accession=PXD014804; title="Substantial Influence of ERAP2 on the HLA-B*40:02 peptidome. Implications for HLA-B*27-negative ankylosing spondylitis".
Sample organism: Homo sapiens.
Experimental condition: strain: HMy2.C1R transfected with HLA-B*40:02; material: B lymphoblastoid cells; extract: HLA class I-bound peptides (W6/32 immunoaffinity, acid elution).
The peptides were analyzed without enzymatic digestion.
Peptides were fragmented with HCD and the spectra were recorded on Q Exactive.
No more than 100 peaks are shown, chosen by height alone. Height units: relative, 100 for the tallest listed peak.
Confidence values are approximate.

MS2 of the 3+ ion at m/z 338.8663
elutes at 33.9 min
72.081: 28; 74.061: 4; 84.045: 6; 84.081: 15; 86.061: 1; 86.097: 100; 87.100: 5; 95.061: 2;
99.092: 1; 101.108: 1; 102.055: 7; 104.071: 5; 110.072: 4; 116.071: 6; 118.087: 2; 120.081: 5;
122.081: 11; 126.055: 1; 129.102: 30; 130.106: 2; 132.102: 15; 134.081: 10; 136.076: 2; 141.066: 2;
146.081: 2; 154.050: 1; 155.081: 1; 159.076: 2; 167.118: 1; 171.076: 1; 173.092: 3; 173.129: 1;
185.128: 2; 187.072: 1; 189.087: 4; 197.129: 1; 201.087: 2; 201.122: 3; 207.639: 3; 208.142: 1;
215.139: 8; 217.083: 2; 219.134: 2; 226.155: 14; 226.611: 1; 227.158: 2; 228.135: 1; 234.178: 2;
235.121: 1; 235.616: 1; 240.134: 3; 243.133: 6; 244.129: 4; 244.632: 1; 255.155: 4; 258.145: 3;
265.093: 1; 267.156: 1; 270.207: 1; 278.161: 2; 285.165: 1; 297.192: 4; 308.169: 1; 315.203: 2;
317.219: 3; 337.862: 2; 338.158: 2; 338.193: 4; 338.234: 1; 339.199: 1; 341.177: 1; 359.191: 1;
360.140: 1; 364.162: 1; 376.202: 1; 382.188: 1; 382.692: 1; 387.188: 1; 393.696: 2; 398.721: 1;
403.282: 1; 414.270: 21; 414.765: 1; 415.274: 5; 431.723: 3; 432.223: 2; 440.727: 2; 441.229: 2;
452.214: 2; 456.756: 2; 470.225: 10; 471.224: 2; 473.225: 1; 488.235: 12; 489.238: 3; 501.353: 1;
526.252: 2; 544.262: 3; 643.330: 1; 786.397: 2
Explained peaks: 72.081 -> imm. V, 74.061 -> imm. T, 84.045 -> imm. E-H2O, 84.081 -> imm. K-NH3, 86.097 -> imm. L/I, 87.100 -> imm. L/I iso1, 101.108 -> a1, 102.055 -> imm. E, 118.087 -> y1, 197.129 -> int(TI-H2O), 207.639 -> y4++, 208.142 -> y4++ iso1, 215.139 -> int(TI), 226.155 -> int(PK), 227.158 -> int(PK) iso1, 235.616 -> b4-H2O++, 240.134 -> b2-H2O, 258.145 -> b2, 297.192 -> int(PKA), 317.219 -> y3, 341.177 -> b6-NH3++, 359.191 -> a3, 360.140 -> int(EET), 387.188 -> b3, 414.270 -> y4, 415.274 -> y4 iso1, 470.225 -> b4-H2O, 471.224 -> b4-H2O iso1, 473.225 -> int(EETI), 488.235 -> b4, 489.238 -> b4 iso1
Ranked matches: {"KEETIPKAV": "near certain, 99%"}
PTMs: none | Monoisotopic mass: 1013.5757 Da | Matched intensity: 58% | Bonds covered: 6 of 8 | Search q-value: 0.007 | Protein match: HEAT repeat-containing protein 1 (HEATR1, Q9H583) | Residues: 1477-1485 | Protein's organism: Homo sapiens | Observed mass: 1013.577 Da | Order taken from the database: K1-E2, K7-A8